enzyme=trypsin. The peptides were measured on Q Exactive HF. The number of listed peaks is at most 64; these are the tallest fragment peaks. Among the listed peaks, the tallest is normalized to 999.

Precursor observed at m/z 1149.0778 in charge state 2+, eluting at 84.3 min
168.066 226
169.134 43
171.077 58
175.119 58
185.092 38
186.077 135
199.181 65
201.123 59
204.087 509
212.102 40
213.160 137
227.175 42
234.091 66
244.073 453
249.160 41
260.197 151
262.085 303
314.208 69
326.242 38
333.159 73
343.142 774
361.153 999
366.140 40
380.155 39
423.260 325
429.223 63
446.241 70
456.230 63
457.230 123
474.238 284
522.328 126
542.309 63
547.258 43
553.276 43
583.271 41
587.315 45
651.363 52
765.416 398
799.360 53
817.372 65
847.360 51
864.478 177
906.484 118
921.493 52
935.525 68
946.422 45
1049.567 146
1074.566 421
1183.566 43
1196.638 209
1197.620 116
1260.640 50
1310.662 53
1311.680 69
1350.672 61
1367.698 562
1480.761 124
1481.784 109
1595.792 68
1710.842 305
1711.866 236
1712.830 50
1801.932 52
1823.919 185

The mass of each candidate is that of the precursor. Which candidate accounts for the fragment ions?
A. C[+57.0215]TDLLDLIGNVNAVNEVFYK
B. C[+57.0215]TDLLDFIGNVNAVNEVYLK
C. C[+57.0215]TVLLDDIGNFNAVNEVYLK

(C)
How many b and y ions does each candidate match? 1 for A, 9 for B and 20 for C.

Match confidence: 0.99
Peak annotations:
mz,ion
260.197,y2
423.260,y3
522.328,y4
651.363,y5
765.416,y6
864.478,y7
935.525,y8
1049.567,y9
1196.638,y10
1310.662,y11
1367.698,y12
1480.761,y13
1595.792,y14
1710.842,y15
1823.919,y16
262.085,b2
361.153,b3
474.238,b4
587.315,b5
817.372,b7
1350.672,y12-17
244.073,b2-18
343.142,b3-18
456.230,b4-18
799.360,b7-18
234.091,a2
333.159,a3
446.241,a4
199.181,internal LL-28
201.123,internal TV
213.160,internal VL
227.175,internal LL
314.208,internal TVL
326.242,internal VLL
457.230,internal LLDD